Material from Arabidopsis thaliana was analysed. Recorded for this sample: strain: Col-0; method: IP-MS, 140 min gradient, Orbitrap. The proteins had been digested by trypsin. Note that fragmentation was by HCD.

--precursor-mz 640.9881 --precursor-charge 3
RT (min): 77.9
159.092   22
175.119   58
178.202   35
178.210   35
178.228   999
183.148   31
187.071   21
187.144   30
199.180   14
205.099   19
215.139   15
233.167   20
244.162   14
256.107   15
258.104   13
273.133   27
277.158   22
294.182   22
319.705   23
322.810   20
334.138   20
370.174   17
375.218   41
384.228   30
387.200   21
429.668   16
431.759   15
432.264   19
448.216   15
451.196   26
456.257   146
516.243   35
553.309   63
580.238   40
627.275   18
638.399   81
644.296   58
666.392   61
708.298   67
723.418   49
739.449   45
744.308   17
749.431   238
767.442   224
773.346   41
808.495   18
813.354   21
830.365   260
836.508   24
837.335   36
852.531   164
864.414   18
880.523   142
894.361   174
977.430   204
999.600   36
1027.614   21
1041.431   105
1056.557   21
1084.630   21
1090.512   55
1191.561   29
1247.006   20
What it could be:
1. RLGEPITLFGEQEM[+15.9949]ER (very high)
Backbone bonds with an ion: 11 of 15
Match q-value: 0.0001
Stretches of unproven order: R1-E4, M14-E15
Fragment assignments: 175.119 y1, 277.158 b5++, 334.138 internal-FGE, 375.218 b7-H2O++, 384.228 b7++, 387.200 y3-CH4SO, 431.759 b8-H2O++, 451.196 y3, 456.257 b4, 516.243 y4-CH4SO, 553.309 b5, 580.238 y4, 638.399 a6, 644.296 y5-CH4SO, 666.392 b6, 708.298 y5, 739.449 a7, 749.431 b7-H2O, 767.442 b7, 773.346 y6-CH4SO, 830.365 y7-CH4SO, 837.335 y6, 852.531 a8, 880.523 b8, 894.361 y7, 977.430 y8-CH4SO, 1041.431 y8, 1090.512 y9-CH4SO, 1191.561 y10-CH4SO